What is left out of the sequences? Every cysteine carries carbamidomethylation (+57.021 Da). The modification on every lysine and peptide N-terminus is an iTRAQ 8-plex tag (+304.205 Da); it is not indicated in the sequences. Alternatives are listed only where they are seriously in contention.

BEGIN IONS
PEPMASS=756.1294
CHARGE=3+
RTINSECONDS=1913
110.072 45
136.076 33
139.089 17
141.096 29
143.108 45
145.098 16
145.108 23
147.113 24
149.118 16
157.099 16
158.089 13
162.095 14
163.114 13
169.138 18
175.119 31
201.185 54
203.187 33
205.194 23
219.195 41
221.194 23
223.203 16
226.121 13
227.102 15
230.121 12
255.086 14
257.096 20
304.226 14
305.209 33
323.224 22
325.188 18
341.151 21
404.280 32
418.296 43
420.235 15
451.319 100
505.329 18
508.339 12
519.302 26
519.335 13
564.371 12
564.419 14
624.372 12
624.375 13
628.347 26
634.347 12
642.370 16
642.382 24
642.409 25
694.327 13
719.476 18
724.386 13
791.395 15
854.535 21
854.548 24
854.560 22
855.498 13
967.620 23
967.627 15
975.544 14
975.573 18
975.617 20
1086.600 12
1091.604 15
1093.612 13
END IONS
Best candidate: ISHLVLPVQPENALK
Confidence: very strong, 99%
Mods: only the fixed ones
Elemental formula: C90[13C]14H176N26[15N]2O27
Theoretical neutral mass: 2265.3670 Da
Precursor error: -0.3 ppm
Matched intensity: 23%
Backbone bonds with an ion: 7 of 14
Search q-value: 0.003
From protein: Torsin-1A-interacting protein 1 (TOR1AIP1, A0ABI7WCU7)
Location: 595-609
Residues the ladder does not order: L4-V5, P7-Q9, P10-L14
Fragment annotation: 451.32: y1 | 975.57: y6 | 418.30: b1 | 505.33: b2 | 642.38: b3 | 854.54: b5 | 967.63: b6 | 1086.60: y7-NH3 | 624.38: b3-H2O | 325.19: int. PVQ | 110.07: imm. H

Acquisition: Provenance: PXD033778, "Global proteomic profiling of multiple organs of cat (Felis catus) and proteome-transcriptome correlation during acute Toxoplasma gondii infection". The origin of the sample is Felis catus. Sample conditions: time: 7 days post-infection. The digestion used trypsin. MS/MS acquired on TripleTOF 5600.